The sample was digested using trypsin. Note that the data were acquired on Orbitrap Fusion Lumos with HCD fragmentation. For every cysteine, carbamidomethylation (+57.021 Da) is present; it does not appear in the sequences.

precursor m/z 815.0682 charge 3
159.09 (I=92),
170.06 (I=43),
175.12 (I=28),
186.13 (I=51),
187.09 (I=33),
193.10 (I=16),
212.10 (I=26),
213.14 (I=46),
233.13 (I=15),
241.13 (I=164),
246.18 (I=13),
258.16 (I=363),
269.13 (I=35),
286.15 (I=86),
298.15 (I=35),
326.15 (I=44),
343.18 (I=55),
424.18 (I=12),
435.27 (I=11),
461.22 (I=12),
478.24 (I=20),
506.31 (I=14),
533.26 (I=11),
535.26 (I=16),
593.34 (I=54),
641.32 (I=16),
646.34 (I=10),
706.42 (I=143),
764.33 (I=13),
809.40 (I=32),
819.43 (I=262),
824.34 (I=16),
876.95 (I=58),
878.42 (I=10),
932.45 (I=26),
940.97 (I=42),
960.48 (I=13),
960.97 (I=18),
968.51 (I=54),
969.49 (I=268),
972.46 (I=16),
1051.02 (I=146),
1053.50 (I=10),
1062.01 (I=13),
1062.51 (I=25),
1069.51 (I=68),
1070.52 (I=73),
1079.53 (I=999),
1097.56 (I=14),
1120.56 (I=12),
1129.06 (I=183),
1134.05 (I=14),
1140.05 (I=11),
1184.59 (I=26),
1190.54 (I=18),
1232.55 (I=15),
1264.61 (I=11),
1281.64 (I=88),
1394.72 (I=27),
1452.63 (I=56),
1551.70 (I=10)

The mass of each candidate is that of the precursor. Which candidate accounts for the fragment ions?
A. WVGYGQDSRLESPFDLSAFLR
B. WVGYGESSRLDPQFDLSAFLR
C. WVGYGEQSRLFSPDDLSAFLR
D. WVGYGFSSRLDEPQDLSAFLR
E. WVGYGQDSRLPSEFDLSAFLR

E
Matched b and y ion counts: 18 for A, 13 for B, 13 for C, 12 for D and 20 for E.

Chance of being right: 99%
Explained peaks:
mz,ion
1079.53,y19(2+)
258.16,a2
969.49,y17(2+)
819.43,y14(2+)
1129.06,y20(2+)
1051.02,y18(2+)
706.42,y6
159.09,imm. W
1281.64,y11
286.15,b2
1070.52,y19-H2O(2+)
876.95,y15(2+)
343.18,b3
968.51,y8
593.34,y5
940.97,y16(2+)
809.40,prec-NH3(3+)
175.12,y1
1394.72,y12
1184.59,y10
960.97,y17-NH3(2+)
641.32,y11(2+)
506.31,y4
1097.56,y9
960.48,y17-H2O(2+)
1120.56,y20-NH3(2+)
435.27,y3
1264.61,y11-NH3